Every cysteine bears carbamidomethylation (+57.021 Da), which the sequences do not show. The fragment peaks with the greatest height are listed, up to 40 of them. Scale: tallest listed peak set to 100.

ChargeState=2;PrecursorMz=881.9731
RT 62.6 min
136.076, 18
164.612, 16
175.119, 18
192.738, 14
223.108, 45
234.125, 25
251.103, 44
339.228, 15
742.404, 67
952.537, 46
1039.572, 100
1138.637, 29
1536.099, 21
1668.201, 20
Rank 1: SYLNFVSPLPDVVGQK
Probability: 90%
PTMs: none | Share of listed intensity explained: 73% | Bonds covered: 5 of 15 | From protein: Zinc finger protein 281 (Znf281, Q99LI5) | Protein positions: 475-490 | Species: Mus musculus | Measured neutral mass: 1761.932 Da
Interpreted peaks: immonium Y (136.076) | a2 (223.108) | b2 (251.103) | y7 (742.404) | y9 (952.537) | y10 (1039.572) | y11 (1138.637)

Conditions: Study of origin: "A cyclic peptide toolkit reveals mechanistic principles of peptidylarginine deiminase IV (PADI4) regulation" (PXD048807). The sample comes from Mus musculus. Experimental condition: strain: E14 mouse embryonic stem cells; material: cell lysate; genotype: stable expression of human PADI4; extract: cyclic peptide pull-down. Cleaved with trypsin. MS/MS on Q Exactive, fragmentation by HCD.